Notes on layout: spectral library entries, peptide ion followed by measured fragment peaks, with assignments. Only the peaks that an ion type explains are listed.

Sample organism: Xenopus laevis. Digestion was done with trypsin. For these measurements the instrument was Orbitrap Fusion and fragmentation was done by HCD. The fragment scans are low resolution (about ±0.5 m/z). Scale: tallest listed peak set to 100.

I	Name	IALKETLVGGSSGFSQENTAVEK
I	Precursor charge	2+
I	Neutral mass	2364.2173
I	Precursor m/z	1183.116
#m/z (Th),I(rel),assignment
129.1,64,y1-18
147.1,30,y1
185.2,58,b2
258.2,36,y2-18
276.1,31,y2
298.2,30,b3
358.1,37,y3-17
446.2,42,y4
547.3,44,y5
555.3,69,b5
656.3,95,b6
657.2,35,b6 iso1
769.4,83,b7
850.6,46,b8-18
868.6,93,b8
1052.5,35,b11-17
1069.5,49,b11
1174.4,89,parent-18^2+
1209.6,36,y11
1440.7,33,y14
1497.6,100,y15
//
Reliability: 0.99

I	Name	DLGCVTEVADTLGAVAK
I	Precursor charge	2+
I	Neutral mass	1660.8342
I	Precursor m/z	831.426
#m/z (Th),I(rel),assignment
129.0,61,y1-18
147.0,40,y1
201.0,99,a2
229.1,59,b2
286.1,82,b3
317.2,26,y3
371.2,29,y4-17 or b4-18
389.1,44,b4
445.2,41,y5
460.2,23,a5
488.3,35,b5
571.2,26,b6-18
589.2,21,b6
659.3,25,y7
700.3,25,b7-18
774.4,41,y8
845.4,92,y9
846.5,33,y9 iso1
944.6,87,y10
945.6,37,y10 iso1
1073.6,54,y11
1074.6,35,y11 iso1
1174.6,100,y12
1175.6,86,y12 iso1
1273.7,29,y13
1433.7,35,y15
1434.8,20,y15 iso1
//
Reliability: 0.99

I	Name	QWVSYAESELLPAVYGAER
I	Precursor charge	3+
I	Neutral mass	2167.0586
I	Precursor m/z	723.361
#m/z (Th),I(rel),assignment
136.1,10,immonium Y
159.1,10,immonium W
175.2,15,y1
431.9,39,y8^2+ or y4
595.4,19,y5
596.3,6,y5 iso1
694.4,14,y6
695.4,7,y6 iso1
765.4,18,y7
862.4,100,y8
863.3,58,y8 iso1
975.3,11,y9
976.4,5,y9 iso1
1062.5,7,b9-18
1063.4,10,b9-17
//
Reliability: 0.99

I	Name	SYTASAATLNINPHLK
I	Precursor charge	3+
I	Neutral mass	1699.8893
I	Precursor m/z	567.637
#m/z (Th),I(rel),assignment
129.1,61,y1-18
136.1,28,immonium Y
223.1,100,a2
251.1,14,b2
260.1,11,y2
361.2,11,y6^2+
397.3,9,y3
494.2,27,y4
525.5,12,y9^2+
608.3,23,y5
721.4,13,y6
735.3,9,b8-18
818.5,7,y7-17
835.5,22,y7
836.4,14,y7 iso1
948.5,16,y8
949.5,9,y8 iso1
1049.6,17,y9
1050.5,6,y9 iso1
1120.6,8,y10
1191.7,3,y11
1278.6,5,y12
1279.6,3,y12 iso1
//
Reliability: 0.99